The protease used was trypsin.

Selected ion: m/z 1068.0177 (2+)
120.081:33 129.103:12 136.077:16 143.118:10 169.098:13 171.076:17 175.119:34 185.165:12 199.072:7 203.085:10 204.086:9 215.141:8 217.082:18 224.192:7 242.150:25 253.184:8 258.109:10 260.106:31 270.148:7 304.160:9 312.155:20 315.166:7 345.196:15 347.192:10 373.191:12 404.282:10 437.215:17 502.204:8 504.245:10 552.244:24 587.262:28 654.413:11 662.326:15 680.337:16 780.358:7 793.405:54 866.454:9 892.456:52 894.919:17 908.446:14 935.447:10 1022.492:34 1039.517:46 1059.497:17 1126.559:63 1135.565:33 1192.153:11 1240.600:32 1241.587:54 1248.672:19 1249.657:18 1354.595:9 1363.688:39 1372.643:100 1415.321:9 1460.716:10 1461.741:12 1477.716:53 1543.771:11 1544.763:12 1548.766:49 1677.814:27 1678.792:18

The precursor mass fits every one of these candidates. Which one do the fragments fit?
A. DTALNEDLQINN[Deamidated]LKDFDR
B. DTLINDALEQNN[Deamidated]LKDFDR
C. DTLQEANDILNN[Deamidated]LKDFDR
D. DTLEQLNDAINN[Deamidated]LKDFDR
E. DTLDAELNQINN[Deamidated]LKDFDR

DTLQEANDILNN[Deamidated]LKDFDR, option C. Matched b and y ions stand at 9 for A, 8 for B, 14 for C, 11 for D and 9 for E.

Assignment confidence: good
Peak annotations:
ion	m/z
imm. F	120.081
y1	175.119
b2-H2O	199.072
int(TL)	215.141
b2	217.082
int(LQ)	242.150
int(QE)	258.109
b3-H2O	312.155
y3	437.215
y4	552.244
b5	587.262
y5-H2O	662.326
y5	680.337
y15-NH3++	894.919
y7	908.446
y8	1022.492
prec-NH3++	1059.497
y9	1135.565
y10	1248.672
y11	1363.688
y12-NH3	1460.716
y12	1477.716
y13	1548.766
y14	1677.814